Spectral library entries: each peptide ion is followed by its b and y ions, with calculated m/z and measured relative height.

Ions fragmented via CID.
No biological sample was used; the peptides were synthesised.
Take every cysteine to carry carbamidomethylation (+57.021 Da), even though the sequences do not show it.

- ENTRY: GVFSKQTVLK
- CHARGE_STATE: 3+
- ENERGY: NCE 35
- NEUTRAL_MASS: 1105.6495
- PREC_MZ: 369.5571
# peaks
147.113[3%] "y1", 157.097[27%] "b2", 180.136[1%] "y3(2+)", 230.660[1%] "y4(2+)", 260.150[4%] "b5(2+)",
260.197[4%] "y2", 294.689[1%] "y5(2+)", 304.166[3%] "b3", 324.179[3%] "b6(2+)", 359.265[2%] "y3",
374.703[1%] "b7(2+)", 391.198[1%] "b4", 402.253[16%] "y7(2+)", 424.237[2%] "b8(2+)", 460.313[6%] "y4",
475.787[100%] "y8(2+)", 480.779[1%] "b9(2+)", 519.293[1%] "b5", 525.321[2%] "y9(2+)", 588.372[1%] "y5",
647.351[1%] "b6", 716.466[1%] "y6", 748.399[1%] "b7", 803.499[1%] "y7", 847.467[1%] "b8"

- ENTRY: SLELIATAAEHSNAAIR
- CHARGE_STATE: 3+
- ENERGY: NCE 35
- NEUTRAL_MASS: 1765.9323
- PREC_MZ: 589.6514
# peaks
175.119[1%] "y1", 201.123[7%] "b2", 215.642[1%] "y4(2+)", 288.203[1%] "y2", 330.166[7%] "b3",
359.240[1%] "y3", 384.709[2%] "y7(2+)", 430.277[2%] "y4", 443.250[10%] "b4", 449.230[2%] "y8(2+)",
484.749[8%] "y9(2+)", 520.268[13%] "y10(2+)", 544.320[1%] "y5", 556.334[14%] "b5", 568.801[2%] "b11(2+)",
570.791[25%] "y11(2+)", 606.310[64%] "y12(2+)", 627.371[6%] "b6", 631.352[1%] "y6", 662.852[47%] "y13(2+)",
669.338[2%] "b13(2+)", 704.857[2%] "b14(2+)", 719.394[36%] "y14(2+)", 728.419[3%] "b7", 740.376[1%] "b15(2+)",
768.411[1%] "y7", 783.915[100%] "y15(2+)", 796.918[1%] "b16(2+)", 799.456[2%] "b8", 840.457[1%] "y16(2+)",
870.493[1%] "b9", 897.454[1%] "y8", 968.491[1%] "y9", 999.536[1%] "b10", 1039.528[1%] "y10",
1136.595[1%] "b11", 1140.576[1%] "y11", 1223.627[1%] "b12"

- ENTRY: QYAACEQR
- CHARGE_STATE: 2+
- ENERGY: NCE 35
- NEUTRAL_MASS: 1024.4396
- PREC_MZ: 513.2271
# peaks
175.119[19%] "y1", 292.129[8%] "b2", 296.629[2%] "y4(2+)", 303.178[48%] "y2", 332.148[6%] "y5(2+)",
363.166[12%] "b3", 367.666[36%] "y6(2+)", 432.220[38%] "y3", 434.203[20%] "b4", 449.198[12%] "y7(2+)",
592.251[100%] "y4", 594.234[6%] "b5", 663.288[42%] "y5", 723.277[15%] "b6", 734.325[30%] "y6",
851.335[5%] "b7", 897.388[4%] "y7"

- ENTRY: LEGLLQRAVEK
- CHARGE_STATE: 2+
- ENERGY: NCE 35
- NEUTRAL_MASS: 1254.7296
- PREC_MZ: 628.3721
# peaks
243.134[8%] "b2", 276.155[10%] "y2", 300.155[14%] "b3", 365.714[1%] "y6(2+)", 375.224[4%] "y3",
405.745[1%] "b7(2+)", 413.239[5%] "b4", 422.256[3%] "y7(2+)", 441.264[2%] "b8(2+)", 446.261[5%] "y4",
478.798[3%] "y8(2+)", 490.798[2%] "b9(2+)", 507.309[100%] "y9(2+)", 526.324[2%] "b5", 555.319[1%] "b10(2+)",
571.830[17%] "y10(2+)", 602.362[13%] "y5", 654.382[1%] "b6", 730.421[20%] "y6", 810.483[8%] "b7",
843.505[30%] "y7", 881.520[10%] "b8", 956.589[2%] "y8", 980.589[50%] "b9", 1013.610[20%] "y9",
1109.631[39%] "b10", 1142.653[1%] "y10"

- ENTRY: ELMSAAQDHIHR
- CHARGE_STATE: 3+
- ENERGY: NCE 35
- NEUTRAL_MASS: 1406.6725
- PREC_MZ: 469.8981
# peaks
156.593[1%] "y2(2+)", 175.119[1%] "y1", 243.134[3%] "b2", 281.664[1%] "y4(2+)", 312.178[1%] "y2",
339.178[5%] "y5(2+)", 374.174[1%] "b3", 403.207[13%] "y6(2+)", 425.262[10%] "y3", 438.725[93%] "y7(2+)",
461.206[5%] "b4", 474.244[44%] "y8(2+)", 517.760[100%] "y9(2+)", 532.244[1%] "b5", 548.758[1%] "b10(2+)",
562.321[2%] "y4", 583.280[46%] "y10(2+)", 603.281[1%] "b6", 617.288[1%] "b11(2+)", 639.822[1%] "y11(2+)",
677.348[1%] "y5", 731.339[1%] "b7", 805.406[1%] "y6", 846.366[1%] "b8"

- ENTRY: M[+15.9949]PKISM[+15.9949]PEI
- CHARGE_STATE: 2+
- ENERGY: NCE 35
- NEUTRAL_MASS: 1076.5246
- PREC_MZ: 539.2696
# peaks
245.095[2%] "b2", 261.145[1%] "y2", 287.157[1%] "b5(2+)", 358.197[43%] "y3", 360.675[2%] "b6(2+)",
373.190[1%] "b3", 409.201[4%] "b7(2+)", 473.722[100%] "b8(2+)", 486.274[4%] "b4", 505.233[2%] "y4",
573.307[3%] "b5", 592.265[1%] "y5", 705.349[1%] "y6", 720.342[51%] "b6", 817.395[1%] "b7",
833.444[2%] "y7", 930.496[1%] "y8", 946.437[4%] "b8"

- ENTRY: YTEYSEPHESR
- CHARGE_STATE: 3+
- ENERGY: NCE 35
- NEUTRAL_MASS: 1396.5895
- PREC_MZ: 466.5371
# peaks
175.119[3%] "y1", 262.151[4%] "y2", 264.630[2%] "y4(2+)", 265.118[40%] "b2", 313.156[37%] "y5(2+)",
377.678[4%] "y6(2+)", 391.194[3%] "y3", 394.161[5%] "b3", 421.194[18%] "y7(2+)", 502.725[56%] "y8(2+)",
504.209[4%] "b8(2+)", 528.253[1%] "y4", 557.224[2%] "b4", 567.247[100%] "y9(2+)", 568.730[6%] "b9(2+)",
612.246[2%] "b10(2+)", 617.770[41%] "y10(2+)", 625.305[10%] "y5", 644.256[1%] "b5", 754.348[1%] "y6",
773.299[5%] "b6", 841.380[4%] "y7", 870.352[1%] "b7", 1004.443[1%] "y8"

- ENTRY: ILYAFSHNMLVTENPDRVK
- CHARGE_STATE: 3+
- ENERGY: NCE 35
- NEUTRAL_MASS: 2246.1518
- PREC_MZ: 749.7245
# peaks
227.175[6%] "b2", 246.181[1%] "y2", 259.158[1%] "y4(2+)", 307.685[1%] "y5(2+)", 364.706[2%] "y6(2+)",
390.239[1%] "b3", 402.282[4%] "y3", 416.721[1%] "b7(2+)", 429.227[1%] "y7(2+)", 461.276[1%] "b4",
479.751[2%] "y8(2+)", 517.309[2%] "y4", 529.285[2%] "y9(2+)", 539.263[2%] "b9(2+)", 595.805[2%] "b10(2+)",
608.344[2%] "b5", 614.362[8%] "y5", 645.339[3%] "b11(2+)", 651.348[6%] "y11(2+)", 695.376[5%] "b6",
708.369[6%] "y12(2+)", 728.405[14%] "y6", 760.384[1%] "b13(2+)", 776.899[5%] "y13(2+)", 820.415[8%] "y14(2+)",
832.435[48%] "b7", 857.448[3%] "y7", 865.932[1%] "b15(2+)", 893.949[17%] "y15(2+)", 923.446[3%] "b16(2+)",
929.467[18%] "y16(2+)", 946.478[2%] "b8", 958.495[4%] "y8", 1010.999[100%] "y17(2+)", 1051.030[4%] "b18(2+)",
1057.564[2%] "y9", 1077.519[2%] "b9", 1170.648[1%] "y10", 1190.603[4%] "b10", 1289.671[5%] "b11",
1301.688[1%] "y11", 1519.761[1%] "b13", 1633.804[1%] "b14"

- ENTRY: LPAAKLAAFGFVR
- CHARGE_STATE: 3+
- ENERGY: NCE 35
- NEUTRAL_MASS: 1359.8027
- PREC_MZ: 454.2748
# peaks
175.119[1%] "y1", 211.132[8%] "y3(2+)", 211.144[8%] "b2", 239.642[1%] "y4(2+)", 241.160[1%] "b5(2+)",
274.187[2%] "y2", 282.181[1%] "b3", 297.702[1%] "b6(2+)", 313.176[10%] "y5(2+)", 333.221[2%] "b7(2+)",
348.695[1%] "y6(2+)", 353.218[1%] "b4", 368.739[4%] "b8(2+)", 384.214[3%] "y7(2+)", 421.256[6%] "y3",
440.756[1%] "y8(2+)", 442.274[9%] "b9(2+)", 470.784[1%] "b10(2+)", 478.277[28%] "y4", 481.313[3%] "b5",
504.803[2%] "y9(2+)", 540.322[6%] "y10(2+)", 544.319[1%] "b11(2+)", 575.840[72%] "y11(2+)", 593.853[1%] "b12(2+)",
594.397[1%] "b6", 624.367[100%] "y12(2+)", 625.346[20%] "y5", 665.434[2%] "b7", 696.383[5%] "y6",
736.472[6%] "b8", 767.420[4%] "y7", 880.504[3%] "y8", 883.540[1%] "b9", 940.561[1%] "b10",
1008.599[1%] "y9", 1079.636[1%] "y10", 1087.630[1%] "b11"

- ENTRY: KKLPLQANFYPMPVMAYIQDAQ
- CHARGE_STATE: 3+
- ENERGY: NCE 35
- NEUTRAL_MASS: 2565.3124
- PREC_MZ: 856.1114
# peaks
257.197[1%] "b2", 290.713[1%] "b5(2+)", 333.140[2%] "y3", 354.742[1%] "b6(2+)", 370.281[1%] "b3",
390.261[1%] "b7(2+)", 461.199[2%] "y4", 467.334[1%] "b4", 520.816[11%] "b9(2+)", 574.283[5%] "y5",
580.418[2%] "b5", 602.348[43%] "b10(2+)", 650.874[6%] "b11(2+)", 708.477[4%] "b6", 716.394[44%] "b12(2+)",
737.346[5%] "y6", 764.921[4%] "b13(2+)", 779.514[2%] "b7", 808.384[13%] "y7", 814.455[17%] "b14(2+)",
879.975[12%] "b15(2+)", 893.557[1%] "b8", 915.494[18%] "b16(2+)", 939.424[5%] "y8", 997.026[19%] "b17(2+)",
1038.492[1%] "y9", 1040.625[4%] "b9", 1053.568[29%] "b18(2+)", 1117.597[24%] "b19(2+)", 1135.545[15%] "y10",
1175.110[10%] "b20(2+)", 1210.629[100%] "b21(2+)", 1219.616[3%] "y21(2+)", 1266.586[1%] "y11", 1300.741[1%] "b11",
1363.638[19%] "y12", 1431.782[1%] "b12", 1526.702[4%] "y13", 1528.834[1%] "b13", 1673.770[1%] "y14",
1787.813[1%] "y15"

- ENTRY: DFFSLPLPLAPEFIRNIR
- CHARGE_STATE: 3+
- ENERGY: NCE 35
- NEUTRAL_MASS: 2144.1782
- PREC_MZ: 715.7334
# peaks
263.103[2%] "b2", 288.203[1%] "y2", 336.219[1%] "y5(2+)", 402.246[1%] "y3", 410.171[3%] "b3",
474.275[1%] "y7(2+)", 497.203[2%] "b4", 558.320[1%] "y9(2+)", 558.347[1%] "y4", 610.287[9%] "b5",
614.862[1%] "y10(2+)", 663.388[3%] "y11(2+)", 671.431[3%] "y5", 707.340[8%] "b6", 768.456[100%] "y13(2+)",
818.500[1%] "y6", 820.424[1%] "b7", 824.998[7%] "y14(2+)", 868.515[13%] "y15(2+)", 872.477[1%] "b15(2+)",
917.477[1%] "b8", 929.499[3%] "b16(2+)", 942.049[11%] "y16(2+)", 947.542[1%] "y7", 1015.583[1%] "y17(2+)",
1030.561[1%] "b9", 1044.595[1%] "y8", 1101.598[1%] "b10", 1198.651[1%] "b11", 1228.716[1%] "y10",
1325.769[1%] "y11", 1327.693[1%] "b12"

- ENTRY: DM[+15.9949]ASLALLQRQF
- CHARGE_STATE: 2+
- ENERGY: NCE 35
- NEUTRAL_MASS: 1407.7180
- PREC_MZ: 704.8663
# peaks
263.070[5%] "b2", 294.145[7%] "y2", 334.107[6%] "b3", 402.740[1%] "y6(2+)", 421.139[5%] "b4",
438.259[1%] "y7(2+)", 450.246[38%] "y3", 534.223[6%] "b5", 538.317[1%] "y9(2+)", 558.298[20%] "b10(2+)",
573.835[1%] "y10(2+)", 578.305[52%] "y4", 605.260[21%] "b6", 622.327[100%] "b11(2+)", 647.353[2%] "y11(2+)",
691.389[36%] "y5", 718.344[24%] "b7", 804.473[32%] "y6", 831.428[42%] "b8", 875.510[30%] "y7",
959.487[22%] "b9", 988.594[9%] "y8", 1075.626[8%] "y9", 1115.588[34%] "b10", 1146.663[7%] "y10",
1243.646[1%] "b11", 1293.698[1%] "y11"

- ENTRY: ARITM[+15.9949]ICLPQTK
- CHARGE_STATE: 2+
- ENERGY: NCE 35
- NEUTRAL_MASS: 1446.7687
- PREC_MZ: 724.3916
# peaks
228.146[2%] "b2", 248.160[13%] "y2", 341.230[3%] "b3", 351.702[1%] "b6(2+)", 376.219[3%] "y3",
430.239[1%] "y7(2+)", 431.717[2%] "b7(2+)", 442.277[3%] "b4", 473.272[69%] "y4", 488.259[3%] "b8(2+)",
536.786[2%] "b9(2+)", 554.280[2%] "y9(2+)", 586.356[12%] "y5", 589.313[8%] "b5", 651.339[11%] "b11(2+)",
702.397[56%] "b6", 746.387[12%] "y6", 859.471[7%] "y7", 862.427[16%] "b7", 975.511[100%] "b8",
1006.506[2%] "y8", 1072.564[4%] "b9", 1107.554[3%] "y9", 1200.623[21%] "b10", 1220.638[5%] "y10",
1301.670[12%] "b11"